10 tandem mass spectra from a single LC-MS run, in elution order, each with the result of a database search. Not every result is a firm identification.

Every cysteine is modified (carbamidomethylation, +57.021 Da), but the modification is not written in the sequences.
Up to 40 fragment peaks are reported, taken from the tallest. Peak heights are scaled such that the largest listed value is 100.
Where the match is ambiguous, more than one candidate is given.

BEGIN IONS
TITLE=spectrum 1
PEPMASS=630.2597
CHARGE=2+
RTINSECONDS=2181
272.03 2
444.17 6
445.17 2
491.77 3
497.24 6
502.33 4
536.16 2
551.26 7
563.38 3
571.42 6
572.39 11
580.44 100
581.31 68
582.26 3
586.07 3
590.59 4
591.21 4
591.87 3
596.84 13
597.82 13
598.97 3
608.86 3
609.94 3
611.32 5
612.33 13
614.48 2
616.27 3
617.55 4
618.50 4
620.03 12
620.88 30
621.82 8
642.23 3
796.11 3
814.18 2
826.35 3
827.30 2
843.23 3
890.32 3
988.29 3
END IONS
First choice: ASLGSDDS(+79.97)TQAK [toss-up] or ASLGSDDST(+79.97)QAK [long shot] or ASLGS(+79.97)DDSTQAK [long shot]
Source protein: Adenylate cyclase type 9 (Adcy9, P51830)
Organism: Mus musculus
Annotated peaks (top candidate):
272.03	b3+
551.26	y10++
620.88	precursor-H2O++
826.35	y7-H2O+
890.32	y9-H3PO4+
988.29	y9+

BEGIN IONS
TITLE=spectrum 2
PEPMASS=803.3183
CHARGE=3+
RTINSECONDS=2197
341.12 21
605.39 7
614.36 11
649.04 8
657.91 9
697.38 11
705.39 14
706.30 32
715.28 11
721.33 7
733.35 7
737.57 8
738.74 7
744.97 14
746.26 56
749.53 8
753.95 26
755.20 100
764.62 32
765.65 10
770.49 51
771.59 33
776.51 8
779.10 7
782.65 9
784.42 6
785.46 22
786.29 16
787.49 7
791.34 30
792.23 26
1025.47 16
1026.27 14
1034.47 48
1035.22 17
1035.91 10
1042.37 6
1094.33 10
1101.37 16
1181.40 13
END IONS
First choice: TGSEHNGPM(+15.99)DGQSGSETS(+79.97)PDPPK [toss-up] or TGSEHNGPM(+15.99)DGQSGS(+79.97)ETSPDPPK [long shot]
Annotated peaks (top candidate):
341.12	y3+
605.39	b12-H2O++
614.36	b12++
657.91	b13++
770.49	precursor-H3PO4+++
785.46	b16-H2O++
1025.47	b20-H2O++ or b10-NH3+
1034.47	b20++
1042.37	b10+
1094.33	y10+
1181.40	y11+

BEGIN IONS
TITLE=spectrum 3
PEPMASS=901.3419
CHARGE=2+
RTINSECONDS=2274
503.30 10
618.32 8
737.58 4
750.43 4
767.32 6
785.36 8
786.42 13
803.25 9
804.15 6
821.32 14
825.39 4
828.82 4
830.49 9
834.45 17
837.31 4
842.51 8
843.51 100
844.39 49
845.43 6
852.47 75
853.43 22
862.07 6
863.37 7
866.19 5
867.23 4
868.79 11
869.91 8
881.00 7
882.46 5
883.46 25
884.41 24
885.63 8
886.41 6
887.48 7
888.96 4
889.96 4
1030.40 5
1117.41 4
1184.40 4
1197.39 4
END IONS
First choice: TEADSTS(+79.97)EGPEDEAQR [toss-up] or TEADS(+79.97)TSEGPEDEAQR [long shot] or TEADST(+79.97)SEGPEDEAQR [long shot]
Source protein: Inverted formin-2 (Inf2, Q0GNC1)
Organism: Mus musculus
Annotated peaks (top candidate):
503.30	y4+
618.32	y5+
786.42	y14++
803.25	b8-H3PO4+
852.47	precursor-H3PO4++
883.46	y8-H2O+ or b8-H2O+
1030.40	y9+
1184.40	b11+
1197.39	y10+

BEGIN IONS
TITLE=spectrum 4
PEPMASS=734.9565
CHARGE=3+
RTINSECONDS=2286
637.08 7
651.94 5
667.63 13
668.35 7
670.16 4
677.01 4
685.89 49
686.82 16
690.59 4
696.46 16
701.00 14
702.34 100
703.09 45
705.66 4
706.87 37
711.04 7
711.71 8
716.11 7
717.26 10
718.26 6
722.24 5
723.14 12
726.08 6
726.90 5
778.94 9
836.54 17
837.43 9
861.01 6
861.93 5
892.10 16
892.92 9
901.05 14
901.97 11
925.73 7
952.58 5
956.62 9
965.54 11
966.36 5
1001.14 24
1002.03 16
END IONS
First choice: SDAEEDGVTGSQDEEDS(+79.97)KPK [toss-up] or SDAEEDGVTGS(+79.97)QDEEDSKPK [long shot] or SDAEEDGVT(+79.97)GSQDEEDSKPK [long shot]
Source protein: Calnexin (Canx, P35564)
Organism: Mus musculus
Annotated peaks (top candidate):
651.94	y12-H3PO4++
701.00	y12++
702.34	precursor-H3PO4+++
778.94	y14++
836.54	y15++
901.05	y16++
965.54	y17++
1001.14	y18++

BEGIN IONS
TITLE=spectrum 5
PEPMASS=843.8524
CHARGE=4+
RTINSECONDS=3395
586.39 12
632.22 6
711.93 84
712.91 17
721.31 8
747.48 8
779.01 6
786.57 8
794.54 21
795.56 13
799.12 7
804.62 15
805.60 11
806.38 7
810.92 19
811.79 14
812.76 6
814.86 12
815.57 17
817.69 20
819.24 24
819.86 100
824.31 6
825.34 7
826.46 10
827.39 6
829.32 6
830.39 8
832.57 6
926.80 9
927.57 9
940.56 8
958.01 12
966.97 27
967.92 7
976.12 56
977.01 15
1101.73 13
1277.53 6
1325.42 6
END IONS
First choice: SSTEARPGTSTAGT(+79.97)PDGPEAPPGPDAS(+79.97)PDASFGK [toss-up] or SSTEARPGTS(+79.97)TAGTPDGPEAPPGPDAS(+79.97)PDASFGK [long shot] or SSTEARPGT(+79.97)STAGTPDGPEAPPGPDAS(+79.97)PDASFGK [long shot] or SSTEARPGTST(+79.97)AGTPDGPEAPPGPDAS(+79.97)PDASFGK [long shot]
Annotated peaks (top candidate):
586.39	y11++
632.22	b6+
711.93	y14++
721.31	y7+
747.48	y15++
786.57	b8+
799.12	b16++
819.86	precursor-H3PO4++++
926.80	b20-H3PO4++
940.56	b19++
976.12	b20++
1101.73	b23++
1277.53	b27-H3PO4++
1325.42	y13+

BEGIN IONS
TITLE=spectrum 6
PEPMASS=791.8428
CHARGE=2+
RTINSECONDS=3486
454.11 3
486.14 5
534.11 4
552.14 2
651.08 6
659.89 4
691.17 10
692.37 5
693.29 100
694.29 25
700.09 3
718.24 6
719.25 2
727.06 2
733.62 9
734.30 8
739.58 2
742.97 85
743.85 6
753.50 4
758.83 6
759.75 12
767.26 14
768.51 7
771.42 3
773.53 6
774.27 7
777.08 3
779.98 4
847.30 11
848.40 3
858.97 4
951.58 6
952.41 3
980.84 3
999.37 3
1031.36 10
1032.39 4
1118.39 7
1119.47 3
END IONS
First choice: S(+79.97)PSLSPS(+79.97)PPSPIEK [toss-up] or S(+79.97)PSLSPSPPS(+79.97)PIEK [long shot] or SPS(+79.97)LSPS(+79.97)PPSPIEK [long shot] or SPS(+79.97)LSPSPPS(+79.97)PIEK [long shot]
Annotated peaks (top candidate):
454.11	b5-H3PO4+
486.14	y4+
534.11	b5-H2O+
552.14	b5+
718.24	b7-H3PO4+
719.25	b7-H3PO4+ 13C
742.97	precursor-H3PO4++
767.26	y7+
999.37	b10-H3PO4+
1031.36	y9+
1032.39	y9+ 13C
1118.39	y10+
1119.47	y10+ 13C

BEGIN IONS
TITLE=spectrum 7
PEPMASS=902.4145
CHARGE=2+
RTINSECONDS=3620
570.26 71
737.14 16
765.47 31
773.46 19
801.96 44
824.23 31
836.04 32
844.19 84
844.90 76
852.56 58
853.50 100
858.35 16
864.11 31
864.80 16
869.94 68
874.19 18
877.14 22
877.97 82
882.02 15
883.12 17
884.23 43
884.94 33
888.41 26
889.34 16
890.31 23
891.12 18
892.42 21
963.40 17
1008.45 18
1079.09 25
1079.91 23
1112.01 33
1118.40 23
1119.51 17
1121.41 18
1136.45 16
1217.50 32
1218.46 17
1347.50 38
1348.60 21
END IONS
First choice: SNGPTPELLASS(+79.97)PPDNK [likely] or SNGPTPELLAS(+79.97)SPPDNK [long shot]
Source protein: FERM, ARHGEF and pleckstrin domain-containing protein 1 (Farp1, F8VPU2)
Organism: Mus musculus
Annotated peaks (top candidate):
570.26	y5+
737.14	y6+
773.46	y14++
801.96	y15++
824.23	y7+
853.50	precursor-H3PO4++
892.42	b9-NH3+
963.40	b10-NH3+
1008.45	y9+
1121.41	y10+
1136.45	b12-H3PO4+
1347.50	y12+
1348.60	y12+ 13C

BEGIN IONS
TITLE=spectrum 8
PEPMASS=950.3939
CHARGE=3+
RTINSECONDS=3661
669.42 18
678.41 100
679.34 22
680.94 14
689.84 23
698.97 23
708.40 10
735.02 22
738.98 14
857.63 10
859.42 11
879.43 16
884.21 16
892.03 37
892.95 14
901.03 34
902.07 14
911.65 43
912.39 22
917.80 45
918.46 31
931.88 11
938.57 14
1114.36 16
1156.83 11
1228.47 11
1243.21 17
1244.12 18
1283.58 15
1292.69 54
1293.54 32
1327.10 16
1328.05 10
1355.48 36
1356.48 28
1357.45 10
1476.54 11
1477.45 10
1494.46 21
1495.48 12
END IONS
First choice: no confident match

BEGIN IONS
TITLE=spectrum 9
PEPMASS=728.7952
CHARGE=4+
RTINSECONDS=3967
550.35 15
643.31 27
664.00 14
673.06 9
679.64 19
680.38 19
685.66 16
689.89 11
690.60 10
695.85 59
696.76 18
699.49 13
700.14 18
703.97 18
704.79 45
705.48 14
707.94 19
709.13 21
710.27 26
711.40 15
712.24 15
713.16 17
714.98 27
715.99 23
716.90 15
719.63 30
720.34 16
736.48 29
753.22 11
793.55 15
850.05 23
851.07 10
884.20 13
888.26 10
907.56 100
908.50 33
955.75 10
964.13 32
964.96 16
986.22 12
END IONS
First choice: MNCS(+79.97)PTSQIDNIGEEEMDASTTHHK [likely] or MNCSPTS(+79.97)QIDNIGEEEMDASTTHHK [long shot]
Source protein: RAC-gamma serine/threonine-protein kinase (Akt3, Q9WUA6)
Organism: Mus musculus
Annotated peaks (top candidate):
704.79	precursor-H3PO4++++
707.94	y12++
710.27	y6+
711.40	y6+ 13C
736.48	y13++
753.22	b6-H2O+
850.05	y15++
888.26	b8-H3PO4+
907.56	y16++
964.13	y17++
986.22	b8+

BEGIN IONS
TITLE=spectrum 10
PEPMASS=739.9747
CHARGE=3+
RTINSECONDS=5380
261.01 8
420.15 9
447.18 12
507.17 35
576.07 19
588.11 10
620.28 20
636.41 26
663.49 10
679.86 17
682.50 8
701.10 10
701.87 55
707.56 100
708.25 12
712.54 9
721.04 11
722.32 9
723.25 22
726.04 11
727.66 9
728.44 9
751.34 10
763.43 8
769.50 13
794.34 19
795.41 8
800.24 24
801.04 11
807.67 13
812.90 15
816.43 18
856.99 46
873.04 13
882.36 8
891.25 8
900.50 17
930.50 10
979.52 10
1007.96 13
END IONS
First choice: S(+79.97)PESLSSPAMEDLAM(+15.99)EWGGK [likely] or S(+79.97)PESLSSPAM(+15.99)EDLAMEWGGK [long shot] or SPES(+79.97)LSSPAMEDLAM(+15.99)EWGGK [long shot]
Source protein: Microtubule-associated protein 1A (Map1a, Q9QYR6)
Organism: Mus musculus
Annotated peaks (top candidate):
261.01	y3+
447.18	y4+
707.56	precursor-H3PO4+++
723.25	y6+
726.04	y13++
769.50	y14++
794.34	y7+
795.41	y7+ 13C
812.90	y15++ or b15-H2O++
930.50	b17-H3PO4++
979.52	b17++
1007.96	b18++

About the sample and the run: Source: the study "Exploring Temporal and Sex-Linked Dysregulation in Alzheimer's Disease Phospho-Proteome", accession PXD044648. organism=Mus musculus. Recorded for this sample: material: hippocampus; time: 9 months of age; extract: TiO2-enriched phosphopeptides. Enzymatic digestion was performed using trypsin. Note that the data were acquired on LTQ Orbitrap Elite with CID fragmentation. Expect fragment mass errors of up to 0.5 m/z.